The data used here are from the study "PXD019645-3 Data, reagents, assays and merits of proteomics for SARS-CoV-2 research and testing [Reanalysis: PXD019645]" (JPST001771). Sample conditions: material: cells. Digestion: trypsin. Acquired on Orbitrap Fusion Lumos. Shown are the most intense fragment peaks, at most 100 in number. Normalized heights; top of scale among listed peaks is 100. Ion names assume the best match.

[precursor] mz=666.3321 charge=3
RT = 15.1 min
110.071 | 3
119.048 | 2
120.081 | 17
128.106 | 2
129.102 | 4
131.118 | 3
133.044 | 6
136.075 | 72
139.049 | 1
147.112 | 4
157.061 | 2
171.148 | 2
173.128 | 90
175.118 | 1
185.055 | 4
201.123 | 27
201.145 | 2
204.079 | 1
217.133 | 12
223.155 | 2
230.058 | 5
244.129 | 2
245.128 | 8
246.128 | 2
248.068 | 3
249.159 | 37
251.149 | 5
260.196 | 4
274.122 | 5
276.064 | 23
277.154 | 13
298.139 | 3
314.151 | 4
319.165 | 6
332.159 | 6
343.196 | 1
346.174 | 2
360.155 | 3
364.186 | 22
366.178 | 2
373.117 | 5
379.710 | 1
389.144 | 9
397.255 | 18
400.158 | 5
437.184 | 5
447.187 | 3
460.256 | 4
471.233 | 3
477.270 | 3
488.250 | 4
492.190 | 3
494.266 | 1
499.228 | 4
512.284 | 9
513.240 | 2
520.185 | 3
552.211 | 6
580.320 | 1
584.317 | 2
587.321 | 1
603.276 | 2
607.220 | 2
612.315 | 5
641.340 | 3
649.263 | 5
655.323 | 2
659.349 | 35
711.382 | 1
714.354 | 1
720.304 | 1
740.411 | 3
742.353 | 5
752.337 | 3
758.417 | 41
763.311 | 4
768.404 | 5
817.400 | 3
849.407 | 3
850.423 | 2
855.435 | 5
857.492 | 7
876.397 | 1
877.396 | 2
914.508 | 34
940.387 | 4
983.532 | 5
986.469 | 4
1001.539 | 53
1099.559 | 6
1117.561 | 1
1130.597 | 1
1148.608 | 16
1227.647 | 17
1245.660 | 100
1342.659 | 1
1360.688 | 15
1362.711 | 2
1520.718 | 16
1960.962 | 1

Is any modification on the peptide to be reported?
Yes, the following: carbamidomethylation on C5.

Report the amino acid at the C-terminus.
Lysine, K.

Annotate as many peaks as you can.
y1 147.112 | y2 260.196 | y3 397.255 | y4 512.284 | y5 659.349 | y6 758.417 | y6²⁺ 379.710 | y7 857.492 | y8 914.508 | y9 1001.539 | y10 1148.608 | y11 1245.660 | y12 1360.688 | y13 1520.718 | y14²⁺ 817.400 | b2 201.123 | b3 364.186 | b4 477.270 | y1-H2O 129.102 | y5-H2O 641.340 | y6-H2O 740.411 | y9-H2O 983.532 | y10-H2O 1130.597 | y11-H2O 1227.647 | b3-H2O 346.174 | a2 173.128 | int(PF-CO) 217.133 | int(HL-CO) 223.155 | int(SGV) 244.129 | int(PF) 245.128 | int(IC[Carbamidomethyl]-CO) 246.128 | int(C[Carbamidomethyl]D-CO) 248.068 | int(LY-CO) 249.159 | int(HL) 251.149 | int(IC[Carbamidomethyl]) 274.122 | int(C[Carbamidomethyl]D) 276.064 | int(LY) 277.154 | int(PFS-H2O) 314.151 | int(PFS) 332.159 | int(SGVV) 343.196 | int(DPF) 360.155 | int(DHL) 366.178 | int(C[Carbamidomethyl]DP) 373.117 | int(FDH) 400.158 | int(YIC[Carbamidomethyl]) 437.184 | int(DPFS) 447.187 | int(PFSGV) 488.250 | int(VFDH) 499.228 | int(C[Carbamidomethyl]DPF) 520.185 | int(YIC[Carbamidomethyl]D) 552.211 | int(PFSGVV) 587.321 | imm. H 110.071 | imm. F 120.081 | imm. C(cam) 133.044 | imm. Y 136.075

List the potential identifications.
SLYIC[Carbamidomethyl]DPFSGVVFDHLK, 99%

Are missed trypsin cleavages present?
Missed cleavages: none.

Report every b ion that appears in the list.
b2, b3 and b4.